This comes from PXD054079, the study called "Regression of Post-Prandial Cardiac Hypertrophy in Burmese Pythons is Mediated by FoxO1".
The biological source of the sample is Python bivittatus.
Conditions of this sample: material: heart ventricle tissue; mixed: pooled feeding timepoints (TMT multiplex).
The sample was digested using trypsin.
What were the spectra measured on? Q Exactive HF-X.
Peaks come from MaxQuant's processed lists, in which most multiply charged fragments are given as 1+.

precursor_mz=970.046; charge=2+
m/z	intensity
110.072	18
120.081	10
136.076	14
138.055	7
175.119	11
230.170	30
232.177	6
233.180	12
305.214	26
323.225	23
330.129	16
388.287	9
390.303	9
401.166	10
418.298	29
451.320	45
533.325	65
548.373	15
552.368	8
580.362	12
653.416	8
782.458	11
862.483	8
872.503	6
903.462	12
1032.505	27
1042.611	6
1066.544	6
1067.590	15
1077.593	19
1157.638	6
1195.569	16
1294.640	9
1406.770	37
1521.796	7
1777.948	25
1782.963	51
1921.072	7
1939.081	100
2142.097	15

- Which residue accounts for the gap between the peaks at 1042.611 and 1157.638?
  The match is aspartate (D): gap 115.027, residue mass 115.027.

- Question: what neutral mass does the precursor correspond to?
  In daltons, 1938.077, from (m/z − 1.00728) × 2.

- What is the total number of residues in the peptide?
  A total of 12 residues.

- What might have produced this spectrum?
  (+304.21)-LDPLEGLDETTK(+304.21)
Estimated confidence: 99%

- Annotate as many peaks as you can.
  intact tag = 305.21, a1 = 390.30, b1 = 418.30, y1 = 451.32, b2 = 533.33, y2 = 552.37, y3 = 653.42, y4 = 782.46, b5 = 872.50, b7 = 1042.61, y7 = 1067.59, b8 = 1157.64, y10 = 1406.77, y11 = 1521.80, p = 1939.08

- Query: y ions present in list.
  y1, y2, y3, y4, y7, y10 and y11.